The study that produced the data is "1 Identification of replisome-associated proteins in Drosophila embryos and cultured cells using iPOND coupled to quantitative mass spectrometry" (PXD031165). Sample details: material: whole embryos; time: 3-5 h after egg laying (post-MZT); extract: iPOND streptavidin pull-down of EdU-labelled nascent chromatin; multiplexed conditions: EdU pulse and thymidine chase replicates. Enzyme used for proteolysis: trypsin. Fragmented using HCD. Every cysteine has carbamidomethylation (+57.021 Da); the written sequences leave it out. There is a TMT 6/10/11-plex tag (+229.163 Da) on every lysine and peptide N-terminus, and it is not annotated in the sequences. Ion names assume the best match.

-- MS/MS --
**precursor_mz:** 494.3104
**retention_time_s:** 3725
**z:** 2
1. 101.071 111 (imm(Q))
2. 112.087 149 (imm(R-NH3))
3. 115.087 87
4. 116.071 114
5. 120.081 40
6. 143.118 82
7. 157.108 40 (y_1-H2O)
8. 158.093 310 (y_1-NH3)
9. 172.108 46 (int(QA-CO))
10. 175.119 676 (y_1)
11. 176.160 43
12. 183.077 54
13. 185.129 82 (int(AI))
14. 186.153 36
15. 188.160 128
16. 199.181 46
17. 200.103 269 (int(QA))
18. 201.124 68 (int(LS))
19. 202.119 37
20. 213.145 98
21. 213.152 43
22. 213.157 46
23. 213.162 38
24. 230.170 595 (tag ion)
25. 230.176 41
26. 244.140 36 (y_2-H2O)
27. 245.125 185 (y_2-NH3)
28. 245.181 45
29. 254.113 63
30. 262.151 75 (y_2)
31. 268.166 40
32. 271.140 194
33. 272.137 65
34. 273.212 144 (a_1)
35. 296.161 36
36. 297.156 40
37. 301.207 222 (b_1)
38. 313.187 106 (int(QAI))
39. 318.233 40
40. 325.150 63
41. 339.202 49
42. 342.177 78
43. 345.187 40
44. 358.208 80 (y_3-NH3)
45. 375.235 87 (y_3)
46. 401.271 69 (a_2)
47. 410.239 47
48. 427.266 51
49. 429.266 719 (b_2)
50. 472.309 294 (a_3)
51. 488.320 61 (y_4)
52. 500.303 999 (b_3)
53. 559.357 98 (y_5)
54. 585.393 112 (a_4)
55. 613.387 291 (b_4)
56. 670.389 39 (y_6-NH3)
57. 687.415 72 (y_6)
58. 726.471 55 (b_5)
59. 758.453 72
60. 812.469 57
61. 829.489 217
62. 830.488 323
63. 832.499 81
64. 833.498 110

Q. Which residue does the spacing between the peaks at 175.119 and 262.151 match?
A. The gap is 87.032, which matches serine (S), residue mass 87.032.

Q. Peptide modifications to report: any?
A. No, there is none to report.

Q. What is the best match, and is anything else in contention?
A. AQAILSR (prob. 99%)

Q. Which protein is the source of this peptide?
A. Origin recognition complex subunit 2 (Orc2, Q24168), residues 447 to 453.

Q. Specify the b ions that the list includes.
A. b1, b2, b3, b4 and b5.